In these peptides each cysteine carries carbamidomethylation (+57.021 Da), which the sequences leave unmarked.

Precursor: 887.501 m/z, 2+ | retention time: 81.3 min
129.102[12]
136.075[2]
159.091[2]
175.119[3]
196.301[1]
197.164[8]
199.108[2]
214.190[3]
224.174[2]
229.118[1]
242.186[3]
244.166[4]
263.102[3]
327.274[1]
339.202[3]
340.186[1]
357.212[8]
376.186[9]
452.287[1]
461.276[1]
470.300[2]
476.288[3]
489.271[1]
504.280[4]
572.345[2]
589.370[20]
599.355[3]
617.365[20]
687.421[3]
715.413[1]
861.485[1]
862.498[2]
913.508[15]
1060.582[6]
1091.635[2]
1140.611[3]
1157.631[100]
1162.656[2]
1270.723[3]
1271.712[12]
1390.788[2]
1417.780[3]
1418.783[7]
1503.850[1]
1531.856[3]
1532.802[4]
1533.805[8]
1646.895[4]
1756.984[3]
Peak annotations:
175.119  y1
687.421  y6
913.508  y8
1060.582  y9
1157.631  y10
1270.723  y11
1417.780  y12
1532.802  y13
242.186  b2
357.212  b3
504.280  b4
617.365  b5
861.485  b7
1140.611  y10-NH3
224.174  b2-H2O
339.202  b3-H2O
340.186  b3-NH3
599.355  b5-H2O
214.190  a2
476.288  a4
589.370  a5
229.118  LD internal
263.102  DF internal
376.186  LDF internal
489.271  LDFL internal
1533.805  y13 isotope
Proposed peptide: KLDFLPFPELTQAVR [near certain]
Mods: none | Molecular formula: C84H132N20O22 | Calculated mass: 1772.9825 Da | Bonds covered: 8 of 14 | Neutral mass: 1772.987 Da

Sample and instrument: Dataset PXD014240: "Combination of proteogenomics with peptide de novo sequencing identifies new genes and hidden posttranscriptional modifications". Derived from Sordaria macrospora. Recorded for this sample: strain: R19027 (wild type); genotype: wild type; genome: PRJNA391581; material: mycelium; time: 7 days; medium: BMM liquid medium; method: trypsin digestion, pH 8. Protease for the digest: trypsin.